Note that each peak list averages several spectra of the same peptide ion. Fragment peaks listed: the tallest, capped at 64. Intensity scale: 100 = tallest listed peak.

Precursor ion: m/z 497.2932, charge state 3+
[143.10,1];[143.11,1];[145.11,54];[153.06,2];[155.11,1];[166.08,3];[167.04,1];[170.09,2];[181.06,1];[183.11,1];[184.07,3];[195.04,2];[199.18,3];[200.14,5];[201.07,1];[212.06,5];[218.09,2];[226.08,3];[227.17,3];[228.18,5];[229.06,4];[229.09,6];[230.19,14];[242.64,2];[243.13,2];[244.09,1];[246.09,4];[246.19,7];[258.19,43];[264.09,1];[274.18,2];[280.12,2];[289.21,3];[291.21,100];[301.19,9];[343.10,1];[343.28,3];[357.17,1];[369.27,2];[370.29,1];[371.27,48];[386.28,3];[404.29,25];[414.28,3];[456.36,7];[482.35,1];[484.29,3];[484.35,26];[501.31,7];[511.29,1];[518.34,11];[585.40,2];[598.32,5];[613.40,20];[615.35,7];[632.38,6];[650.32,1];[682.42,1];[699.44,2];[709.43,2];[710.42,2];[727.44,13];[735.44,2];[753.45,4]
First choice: [iTRAQ4plex]-IILENMNNIK[iTRAQ4plex]
ID confidence: high
Mods: an iTRAQ 4-plex tag on the N-terminus and an iTRAQ 4-plex tag on K10; Theoretical neutral mass: 1488.8578 Da; Explained intensity: 83%; Bonds covered: 9 of 9
Explained peaks: y1 291.21, y2 404.29, y3 518.34, y4 632.38, b1 258.19, b2 371.27, b3 484.35, b4 613.40, b5 727.44, y1-NH3 274.18, y2-H2O 386.28, y3-NH3 501.31, y4-NH3 615.35, b5-H2O 709.43, b5-NH3 710.42, a1 230.19, a2 343.28, a3 456.36, a4 585.40, a5 699.44, int(IL-CO) 199.18, int(NM-CO) 218.09, int(EN-H2O) 226.08, int(IL) 227.17, int(NN) 229.09, int(LE) 243.13, int(EN) 244.09, int(NM) 246.09, int(LEN) 357.17, cleaved tag 145.11

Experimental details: The sample originates from Plasmodium falciparum. Method used for fragmentation: HCD.